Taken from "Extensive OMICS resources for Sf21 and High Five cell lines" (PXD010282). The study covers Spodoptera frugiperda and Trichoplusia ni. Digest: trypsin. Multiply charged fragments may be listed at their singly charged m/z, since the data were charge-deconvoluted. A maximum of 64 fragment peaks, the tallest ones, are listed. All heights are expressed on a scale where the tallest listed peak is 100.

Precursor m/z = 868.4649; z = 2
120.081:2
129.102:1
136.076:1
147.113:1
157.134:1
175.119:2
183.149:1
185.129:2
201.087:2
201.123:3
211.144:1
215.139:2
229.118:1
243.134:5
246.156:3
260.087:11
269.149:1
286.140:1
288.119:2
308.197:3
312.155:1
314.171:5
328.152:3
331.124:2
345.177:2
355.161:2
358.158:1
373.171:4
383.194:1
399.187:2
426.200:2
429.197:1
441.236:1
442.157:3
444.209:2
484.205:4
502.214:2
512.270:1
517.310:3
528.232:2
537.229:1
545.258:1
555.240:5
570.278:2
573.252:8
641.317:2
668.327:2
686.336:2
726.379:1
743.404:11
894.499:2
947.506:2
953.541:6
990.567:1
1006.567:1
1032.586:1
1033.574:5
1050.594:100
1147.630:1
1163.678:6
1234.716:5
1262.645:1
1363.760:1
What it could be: {"SGDLEALPPIPETALGR": "almost certain"}
Mods: none; Intensity explained: 86%; Bonds covered: 9 of 16; Protein match: Small ribosomal subunit protein uS15m (SFRICE_014903, A0A2H1VU18); Position in protein: 37-53; Species: Spodoptera frugiperda; Neutral mass: 1734.915 Da; Order taken from the database: S1-D3, P9-I10, P11-E12, T13-G16
Peak assignments: y10 (1050.594); y7 (743.404); b3 (260.087); b6 (573.252); y11 (1163.678); y9 (953.541); int(LEA) (314.171); b6-H2O (555.240); int(LE) (243.134); y10-NH3 (1033.574); y12 (1234.716); b4 (373.171); b5-H2O (484.205); int(DL-CO) (201.123); int(PET) (328.152); y5 (517.310); int(LPP) (308.197); b5 (502.214); y1 (175.119); int(LE-CO) (215.139); b4-H2O (355.161); b7 (686.336); a4 (345.177); int(EA) (201.087); b7-H2O (668.327); int(AL) (185.129); int(PETA) (399.187); y13 (1363.760); int(DL) (229.118); int(LP-CO) (183.149); a6 (545.258); int(GDL) (286.140); y10-H2O (1032.586); int(DLEA) (429.197); int(DLE) (358.158); int(PETAL) (512.270); int(AL-CO) (157.134); int(IPET) (441.236); int(LP) (211.144); y7-NH3 (726.379)